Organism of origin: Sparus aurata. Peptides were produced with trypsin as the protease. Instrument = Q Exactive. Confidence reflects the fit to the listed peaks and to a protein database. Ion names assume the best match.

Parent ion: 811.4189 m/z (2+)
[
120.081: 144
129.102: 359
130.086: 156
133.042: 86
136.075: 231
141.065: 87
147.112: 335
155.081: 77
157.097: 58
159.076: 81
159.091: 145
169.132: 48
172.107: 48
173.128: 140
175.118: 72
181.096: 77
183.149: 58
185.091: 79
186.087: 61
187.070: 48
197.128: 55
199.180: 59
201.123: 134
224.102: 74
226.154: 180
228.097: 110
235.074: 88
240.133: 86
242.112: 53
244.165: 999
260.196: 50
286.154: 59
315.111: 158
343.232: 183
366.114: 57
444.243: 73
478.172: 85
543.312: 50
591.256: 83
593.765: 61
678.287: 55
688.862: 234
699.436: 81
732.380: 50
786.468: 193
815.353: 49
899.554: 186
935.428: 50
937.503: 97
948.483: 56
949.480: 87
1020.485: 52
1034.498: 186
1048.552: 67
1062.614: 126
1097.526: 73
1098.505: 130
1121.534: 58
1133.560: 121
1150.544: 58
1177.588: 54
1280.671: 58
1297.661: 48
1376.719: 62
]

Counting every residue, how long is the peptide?
Length: 16 residues.

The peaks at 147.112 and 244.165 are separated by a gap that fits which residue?
The spacing comes out at 97.053. That corresponds to proline (P), residue mass 97.053.

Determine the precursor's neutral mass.
1620.823 Da, the result of (m/z minus 1.00728) times 2.

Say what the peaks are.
{"y2": 244.17, "y1-H2O": 129.10, "y1": 147.11, "y13++": 688.86, "imm Y": 136.08, "y8": 786.47, "y9": 899.55, "y3": 343.23, "y2-H2O": 226.15, "PGC[+57.0215] internal": 315.11, "y1-NH3": 130.09, "LS-CO internal": 173.13, "LS internal": 201.12, "y10": 1062.61, "b3-H2O": 228.10, "b2-H2O": 141.07, "imm C(cam)": 133.04, "PGC[+57.0215]Y internal": 478.17, "PGC[+57.0215]YL internal": 591.26, "y7": 699.44, "b2": 159.08, "SP internal": 185.09, "PG internal": 155.08, "SPG-H2O internal": 224.10, "y13": 1376.72, "SP-CO internal": 157.10, "VP internal": 197.13, "PGC[+57.0215]YLS internal": 678.29, "SPG internal": 242.11, "y14++": 732.38, "VP-CO internal": 169.13}

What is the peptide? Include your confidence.
* GTSPGC[+57.0215]YLSGSLVVPK - 0.99

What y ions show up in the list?
y1, y2, y3, y7, y8, y9, y10, y13 and y14.

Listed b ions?
b2.